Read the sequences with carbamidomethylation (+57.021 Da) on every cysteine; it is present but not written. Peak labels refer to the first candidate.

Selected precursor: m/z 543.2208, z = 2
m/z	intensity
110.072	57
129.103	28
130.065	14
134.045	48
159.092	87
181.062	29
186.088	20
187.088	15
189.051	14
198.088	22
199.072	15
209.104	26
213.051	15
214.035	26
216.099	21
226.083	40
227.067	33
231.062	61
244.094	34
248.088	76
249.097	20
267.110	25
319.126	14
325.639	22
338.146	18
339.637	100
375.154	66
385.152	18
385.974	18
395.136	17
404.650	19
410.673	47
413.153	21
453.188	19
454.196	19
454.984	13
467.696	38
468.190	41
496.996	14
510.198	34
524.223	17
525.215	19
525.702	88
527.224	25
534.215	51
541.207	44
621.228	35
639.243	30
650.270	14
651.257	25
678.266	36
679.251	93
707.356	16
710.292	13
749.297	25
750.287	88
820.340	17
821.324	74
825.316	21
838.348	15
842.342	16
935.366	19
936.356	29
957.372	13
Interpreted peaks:
134.05 y1
248.09 y2
319.13 y3
527.22 y5
842.34 y7
957.37 y8
244.09 b2
838.35 b7
231.06 y2-NH3
510.20 y5-NH3
639.24 y6-NH3
825.32 y7-NH3
226.08 b2-H2O
227.07 b2-NH3
541.21 b4-H2O
678.27 b5-H2O
679.25 b5-NH3
339.64 b5-H2O++
749.30 b6-H2O
750.29 b6-NH3
375.15 b6-H2O++
820.34 b7-H2O
821.32 b7-NH3
410.67 b7-H2O++
935.37 b8-NH3
467.70 b8-H2O++
468.19 b8-NH3++
216.10 a2
534.22 p-H2O++
186.09 int AN
209.10 int HA
249.10 int EH-H2O
267.11 int EH
338.15 int EHA
453.19 int WEH
524.22 int WEHA
110.07 imm. H
159.09 imm. W
What it could be: {"QDWEHAAND": "99%"}
PTMs: none; Monoisotopic mass: 1084.4210 Da; Precursor error: +5.6 ppm; Matched intensity: 72%; From protein: Signal transducer and activator of transcription 1-alpha/beta (STAT1, P42224); Location: 41-49; Protein's organism: Homo sapiens; Neutral mass: 1084.427 Da

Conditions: Sample: Homo sapiens. Tandem mass spectra were obtained by HCD.